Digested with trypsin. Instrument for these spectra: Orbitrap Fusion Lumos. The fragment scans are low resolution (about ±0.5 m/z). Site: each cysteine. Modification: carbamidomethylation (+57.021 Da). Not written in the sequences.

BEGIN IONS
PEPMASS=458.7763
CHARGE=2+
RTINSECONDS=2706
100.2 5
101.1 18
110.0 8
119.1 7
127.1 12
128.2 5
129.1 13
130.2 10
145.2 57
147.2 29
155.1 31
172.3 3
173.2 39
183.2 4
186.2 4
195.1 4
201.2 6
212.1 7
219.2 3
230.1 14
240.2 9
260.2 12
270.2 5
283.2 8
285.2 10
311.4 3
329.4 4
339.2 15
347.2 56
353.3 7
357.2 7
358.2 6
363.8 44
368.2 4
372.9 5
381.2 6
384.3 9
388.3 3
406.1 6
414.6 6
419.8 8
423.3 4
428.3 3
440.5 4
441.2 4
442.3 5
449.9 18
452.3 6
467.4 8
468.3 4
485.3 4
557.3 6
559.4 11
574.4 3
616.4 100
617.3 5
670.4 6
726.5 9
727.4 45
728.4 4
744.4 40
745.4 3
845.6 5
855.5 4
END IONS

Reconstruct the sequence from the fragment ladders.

The neutral mass of the precursor (m/z 458.7763, 2+) is 915.538 Da.

y-ion ladder, read starting at the C-terminus, from H2O plus a proton (19.018):
y1 147.2: +128.2 = K/Q
y2 260.2: +113.0 = L/I
y3 347.2: +87.0 = S
y5 559.4: +212.2 = a mass that would fit D + P, or L/I + V
y6 616.4: +57.0 = G
y7 744.4: +128.0 = K/Q
y8 845.6: +101.2 = T
MH+ minus the last y ion: 70.9 = A

b-ion series, N-terminus onward, starting at 1.007 (a proton):
b2 173.2: +172.2 = a mass that would fit A + T, or D + G
b4 358.2: +185.0 = a mass that would fit A + N, or G + K/Q

So far the sequence reads AT(K/Q)G<212.2>SL(K/Q), with masses in place of the unread parts. L = Leu or Ile.

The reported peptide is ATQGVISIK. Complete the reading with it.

212.2: VI, 212.152 by calculation
Whole peptide: calculated 915.539 Da, measured 915.538.

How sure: 0.99
Fragment assignments: 129.1 -> y(1)-18, 145.2 -> a(2), 147.2 -> y(1), 155.1 -> b(2)-18, 173.2 -> b(2), 260.2 -> y(2), 283.2 -> b(3)-18, 347.2 -> y(3), 358.2 -> b(4), 363.8 -> y(7)-18^2, 423.3 -> y(8)^2, 442.3 -> y(4)-18, 449.9 -> precursor-18^2, 559.4 -> y(5), 616.4 -> y(6), 617.3 -> y(6) isotope, 726.5 -> y(7)-18, 727.4 -> y(7)-17, 728.4 -> y(7)-17 isotope, 744.4 -> y(7), 745.4 -> y(7) isotope, 845.6 -> y(8)